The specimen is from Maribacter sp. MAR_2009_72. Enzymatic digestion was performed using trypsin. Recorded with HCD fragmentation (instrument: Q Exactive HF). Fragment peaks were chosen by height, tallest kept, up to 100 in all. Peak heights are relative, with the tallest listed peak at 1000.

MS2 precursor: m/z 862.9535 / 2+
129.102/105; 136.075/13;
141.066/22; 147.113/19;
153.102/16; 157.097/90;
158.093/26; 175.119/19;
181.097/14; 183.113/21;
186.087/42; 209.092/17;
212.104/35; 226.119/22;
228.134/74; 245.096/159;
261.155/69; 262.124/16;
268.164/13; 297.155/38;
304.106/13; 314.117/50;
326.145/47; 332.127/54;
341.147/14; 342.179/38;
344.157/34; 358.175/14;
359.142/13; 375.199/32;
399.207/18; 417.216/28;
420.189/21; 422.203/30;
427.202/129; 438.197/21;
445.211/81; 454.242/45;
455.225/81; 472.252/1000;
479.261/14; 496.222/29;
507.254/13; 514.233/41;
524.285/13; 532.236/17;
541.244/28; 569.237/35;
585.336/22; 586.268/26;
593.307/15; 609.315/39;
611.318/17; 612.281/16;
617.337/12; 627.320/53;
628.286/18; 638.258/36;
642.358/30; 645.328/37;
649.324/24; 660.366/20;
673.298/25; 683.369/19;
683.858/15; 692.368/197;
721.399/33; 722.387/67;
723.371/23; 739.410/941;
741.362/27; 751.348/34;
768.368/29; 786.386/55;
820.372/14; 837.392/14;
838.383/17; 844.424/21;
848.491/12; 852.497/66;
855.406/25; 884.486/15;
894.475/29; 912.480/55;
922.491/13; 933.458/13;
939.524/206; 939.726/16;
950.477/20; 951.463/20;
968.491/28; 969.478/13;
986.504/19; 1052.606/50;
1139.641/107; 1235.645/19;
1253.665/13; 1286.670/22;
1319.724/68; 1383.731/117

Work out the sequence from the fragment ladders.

Precursor neutral mass is 1723.892 Da (m/z 862.9535, charge state 2+).

y ions read from the C-terminal end; the starting point is water plus a proton (19.018):
y1 147.113: +128.095 = K
y2 261.155: +114.042 = N
y3 375.199: +114.044 = N
y4 472.252: +97.053 = P
y5 585.336: +113.084 = L/I
y6 642.358: +57.022 = G
y7 739.410: +97.052 = P
y8 852.497: +113.087 = L/I
y9 939.524: +87.027 = S
y10 1052.606: +113.082 = L/I
y11 1139.641: +87.035 = S
y12 1286.670: +147.029 = M(+15.99)
y13 1383.731: +97.061 = P
Intact peptide (MH+) less the final y ion: 341.17 = a gap (residues unknown)

b ladder from the N-terminus, baseline proton = 1.007:
b 157.097: +156.090 = maybe R, or G + V; order not shown
b 228.134: +71.037 = A
b 342.179: +114.045 = N
b 586.268: +244.089 = maybe D + E, or M(+15.99) + P; order not shown
b 673.298: +87.030 = S
b 786.386: +113.088 = L/I
b 986.504: +200.118 = maybe L/I + S, or T + V; order not shown
b 1253.665: +267.161 = a gap (residues unknown)

Putting the steps together: <156.090>ANPM(+15.99)SLSLPGLPNNK. This is not a full sequence. Any L could be I.

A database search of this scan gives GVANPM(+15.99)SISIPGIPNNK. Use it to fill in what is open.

156.090 Da is GV, whose residues add up to 156.090.
Total: 1723.893 Da calculated, 1723.892 Da from the precursor.

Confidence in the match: near certain, 99%
Assigned peaks:
129.10 → a2
147.11 → y1
157.10 → b2
158.09 → AN-CO internal
186.09 → AN internal
212.10 → NP internal
228.13 → b3
245.10 → PM(+15.99) internal
261.16 → y2
268.16 → IPG internal
314.12 → PM(+15.99)S-H2O internal
326.15 → PNN internal
332.13 → PM(+15.99)S internal
342.18 → b4
358.18 → y3-NH3
375.20 → y3
422.20 → b5-NH3
445.21 → PM(+15.99)SI internal
454.24 → y4-H2O
455.23 → y4-NH3
472.25 → y4
479.26 → PGIPN internal
569.24 → b6-NH3
585.34 → y5
586.27 → b6
593.31 → PGIPNN internal
642.36 → y6
645.33 → PM(+15.99)SISI internal
660.37 → y13-CH4SO^2
673.30 → b7
683.37 → y13-H2O^2
683.86 → y13-NH3^2
692.37 → y13^2
722.39 → y7-NH3
739.41 → y7
768.37 → b8-H2O
786.39 → b8
852.50 → y8
855.41 → b9-H2O
922.49 → y9-NH3
939.52 → y9
968.49 → b10-H2O
969.48 → b10-NH3
986.50 → b10
1052.61 → y10
1139.64 → y11
1235.65 → b13-H2O
1253.67 → b13
1286.67 → y12
1319.72 → y13-CH4SO
1383.73 → y13